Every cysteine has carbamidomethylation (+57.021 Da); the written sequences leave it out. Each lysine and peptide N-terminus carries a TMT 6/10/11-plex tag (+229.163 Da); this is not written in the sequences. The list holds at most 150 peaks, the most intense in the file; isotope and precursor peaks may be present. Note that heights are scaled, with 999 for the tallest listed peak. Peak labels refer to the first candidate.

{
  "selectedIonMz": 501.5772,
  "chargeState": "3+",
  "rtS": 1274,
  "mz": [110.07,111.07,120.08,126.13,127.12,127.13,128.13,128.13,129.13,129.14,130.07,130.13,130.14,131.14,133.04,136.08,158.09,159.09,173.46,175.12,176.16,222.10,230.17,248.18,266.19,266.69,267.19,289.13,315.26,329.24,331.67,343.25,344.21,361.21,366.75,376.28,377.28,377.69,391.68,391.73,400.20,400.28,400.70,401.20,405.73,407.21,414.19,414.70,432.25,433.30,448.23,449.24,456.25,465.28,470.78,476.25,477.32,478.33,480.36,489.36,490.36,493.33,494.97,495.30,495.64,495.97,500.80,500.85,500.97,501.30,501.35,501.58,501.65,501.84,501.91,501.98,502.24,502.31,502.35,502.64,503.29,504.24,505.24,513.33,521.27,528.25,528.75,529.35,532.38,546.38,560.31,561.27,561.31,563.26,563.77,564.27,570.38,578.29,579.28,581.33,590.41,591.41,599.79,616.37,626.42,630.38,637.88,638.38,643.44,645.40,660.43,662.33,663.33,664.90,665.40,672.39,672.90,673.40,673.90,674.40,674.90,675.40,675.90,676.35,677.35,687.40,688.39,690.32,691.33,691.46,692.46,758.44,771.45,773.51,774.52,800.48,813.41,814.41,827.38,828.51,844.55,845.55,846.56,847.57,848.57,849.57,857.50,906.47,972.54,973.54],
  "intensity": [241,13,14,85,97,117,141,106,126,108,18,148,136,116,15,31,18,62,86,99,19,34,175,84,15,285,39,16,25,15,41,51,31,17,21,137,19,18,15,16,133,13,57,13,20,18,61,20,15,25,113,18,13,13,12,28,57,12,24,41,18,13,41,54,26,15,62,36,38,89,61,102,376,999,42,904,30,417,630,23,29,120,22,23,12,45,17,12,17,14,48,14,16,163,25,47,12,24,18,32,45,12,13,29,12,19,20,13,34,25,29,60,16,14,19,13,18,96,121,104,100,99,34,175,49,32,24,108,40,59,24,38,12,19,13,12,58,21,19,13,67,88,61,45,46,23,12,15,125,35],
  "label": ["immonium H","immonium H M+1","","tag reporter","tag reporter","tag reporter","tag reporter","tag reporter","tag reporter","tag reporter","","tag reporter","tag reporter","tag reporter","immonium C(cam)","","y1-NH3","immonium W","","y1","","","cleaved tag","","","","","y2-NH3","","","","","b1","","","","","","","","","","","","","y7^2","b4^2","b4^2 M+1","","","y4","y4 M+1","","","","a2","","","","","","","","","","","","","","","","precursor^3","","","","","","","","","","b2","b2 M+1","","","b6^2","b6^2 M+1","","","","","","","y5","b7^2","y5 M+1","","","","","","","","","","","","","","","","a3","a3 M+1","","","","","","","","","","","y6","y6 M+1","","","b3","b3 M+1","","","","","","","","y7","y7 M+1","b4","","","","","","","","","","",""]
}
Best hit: NCWHLDAAMR (99%)
Precursor mass error: -1.6 ppm
Backbone bonds with an ion: 8 of 9
Source protein: Tyrosine-protein kinase CSK (CSK, P41240)
Protein positions: 421-430
Protein's organism: Homo sapiens

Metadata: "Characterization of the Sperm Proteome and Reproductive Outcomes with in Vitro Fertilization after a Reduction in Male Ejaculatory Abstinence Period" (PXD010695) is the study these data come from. Source species: Homo sapiens. Sample details: material: sperm from semen; clinical group: normal. The sample was digested using trypsin. MS instrument: Orbitrap Fusion | fragmentation: HCD.